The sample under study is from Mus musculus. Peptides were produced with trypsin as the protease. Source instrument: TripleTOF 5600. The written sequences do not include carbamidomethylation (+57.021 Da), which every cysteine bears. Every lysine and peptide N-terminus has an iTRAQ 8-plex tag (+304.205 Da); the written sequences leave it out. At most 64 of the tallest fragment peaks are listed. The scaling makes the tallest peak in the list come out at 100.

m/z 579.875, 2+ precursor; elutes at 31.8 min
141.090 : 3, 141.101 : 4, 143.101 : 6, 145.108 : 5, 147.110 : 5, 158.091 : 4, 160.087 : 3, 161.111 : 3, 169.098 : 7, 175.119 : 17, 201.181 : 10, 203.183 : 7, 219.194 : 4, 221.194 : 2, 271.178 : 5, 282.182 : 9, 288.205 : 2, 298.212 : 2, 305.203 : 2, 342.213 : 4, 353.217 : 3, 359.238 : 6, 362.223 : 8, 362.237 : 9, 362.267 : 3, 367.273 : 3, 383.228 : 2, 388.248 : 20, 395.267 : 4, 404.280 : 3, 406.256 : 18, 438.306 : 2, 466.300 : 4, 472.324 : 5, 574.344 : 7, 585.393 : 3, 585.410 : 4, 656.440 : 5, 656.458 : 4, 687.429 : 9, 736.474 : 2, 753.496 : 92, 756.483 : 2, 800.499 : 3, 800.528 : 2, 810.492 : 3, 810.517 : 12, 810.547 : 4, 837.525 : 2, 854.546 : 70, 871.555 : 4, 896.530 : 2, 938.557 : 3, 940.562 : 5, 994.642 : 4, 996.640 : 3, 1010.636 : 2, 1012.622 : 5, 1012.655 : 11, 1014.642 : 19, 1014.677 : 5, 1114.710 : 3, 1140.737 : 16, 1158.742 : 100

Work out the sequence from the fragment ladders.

At charge 2+, a precursor m/z of 579.875 gives a neutral mass of 1157.735 Da.

Reading from the C-terminal end, the y series starts at water plus a proton (19.018):
y1 175.119: +156.101 = R
y2 288.205: +113.086 = L/I
y3 359.238: +71.033 = A
y4 472.324: +113.086 = L/I
y5 585.410: +113.086 = L/I
y6 656.440: +71.030 = A
y7 753.496: +97.056 = P
Between the last y ion and the whole peptide (MH+): 405.25 = T with the terminal +304.21

b series, reading in from the N-terminus, initial value a proton (1.007):
b1 406.256: +405.249 = T with the terminal +304.21
b3 574.344: +168.088 = a gap consistent with A + P
b4 687.429: +113.085 = L/I
b5 800.528: +113.099 = L/I
b6 871.555: +71.027 = A
What is left from the last b ion to MH+ less water: 269.18 = a gap consistent with L/I + R

So the match is TPALIALR, and its mass works out to 1157.744 Da. The masses do not tell L from I, so that choice is not read from the ladders.

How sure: good, 85%
Runners-up: TPALIAIR, speculative, 10%
Fragment matches for the first candidate: y1 = 175.119 | y2 = 288.205 | y3 = 359.238 | y4 = 472.324 | y5 = 585.410 | y6 = 656.440 | y7 = 753.496 | b1 = 406.256 | b3 = 574.344 | b4 = 687.429 | b5 = 800.528 | b6 = 871.555 | y1-NH3 = 158.091 | y2-NH3 = 271.178 | y3-NH3 = 342.213 | y7-NH3 = 736.474 | parent = 1158.742 | PAL internal = 282.182 | ALI internal = 298.212 | PALI internal = 395.267 | PALIA internal = 466.300